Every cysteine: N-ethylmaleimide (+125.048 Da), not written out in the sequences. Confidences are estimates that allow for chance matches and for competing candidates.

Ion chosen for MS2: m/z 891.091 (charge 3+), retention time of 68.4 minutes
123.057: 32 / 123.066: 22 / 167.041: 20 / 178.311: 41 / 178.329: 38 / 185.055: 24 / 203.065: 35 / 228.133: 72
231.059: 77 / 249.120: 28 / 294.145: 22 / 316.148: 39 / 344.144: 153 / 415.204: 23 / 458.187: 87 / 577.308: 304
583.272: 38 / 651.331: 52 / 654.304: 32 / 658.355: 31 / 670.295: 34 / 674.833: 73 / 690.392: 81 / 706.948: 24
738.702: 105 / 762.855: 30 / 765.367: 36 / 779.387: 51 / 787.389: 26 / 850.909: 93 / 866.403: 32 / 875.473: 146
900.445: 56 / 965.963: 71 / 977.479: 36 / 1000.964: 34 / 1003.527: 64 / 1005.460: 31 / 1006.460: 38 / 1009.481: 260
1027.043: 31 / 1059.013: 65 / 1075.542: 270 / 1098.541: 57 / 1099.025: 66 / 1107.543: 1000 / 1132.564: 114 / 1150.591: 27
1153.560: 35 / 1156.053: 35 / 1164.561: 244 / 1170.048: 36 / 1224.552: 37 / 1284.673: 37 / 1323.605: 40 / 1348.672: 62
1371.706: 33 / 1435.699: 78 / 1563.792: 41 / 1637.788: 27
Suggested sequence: DDINPVSMVHQSPTM[+15.9949]QGQLPGFTR
Estimated probability: 0.99
Alternative assignments: nothing close
Mods: oxidation on M15 | Precursor neutral mass: 2670.251 Da
Peak assignments: 577.308 -> y5 | 690.392 -> y6 +L | 875.473 -> y8 +GQ | 1003.527 -> y9 +Q | 1348.672 -> y12 +PTM[+15.9949] | 674.833 -> y12(2+) | 1435.699 -> y13 +S | 850.909 -> y15(2+) +HQ | 900.445 -> y16(2+) +V | 965.963 -> y17(2+) +M | 1009.481 -> y18(2+) +S | 1059.013 -> y19(2+) +V | 1107.543 -> y20(2+) +P | 1164.561 -> y21(2+) +N | 231.059 -> b2 +DD | 344.144 -> b3 +I | 458.187 -> b4 +N | 654.304 -> b6 +PV | 1323.605 -> b12 | 1132.564 -> y10-18 | 1284.673 -> y12-64 | 1371.706 -> y13-64 | 977.479 -> y18-64(2+) | 1000.964 -> y18-17(2+) | 1075.542 -> y20-64(2+) | 1098.541 -> y20-18(2+) | 1099.025 -> y20-17(2+) | 1156.053 -> y21-17(2+) | 203.065 -> a2 | 316.148 -> a3 | 228.133 -> int. IN | 415.204 -> int. PVSM | 651.331 -> int. PVSMVH

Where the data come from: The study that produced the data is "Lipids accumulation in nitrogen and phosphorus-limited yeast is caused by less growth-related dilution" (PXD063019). Species in the dataset: Yarrowia lipolytica and Rhodotorula toruloides. Conditions of this sample: strain: IFO0880; material: cells; method: label-free data-dependent acquisition, Orbitrap Fusion Lumos. Digestion enzyme: trypsin. MS2 fragmentation method: HCD.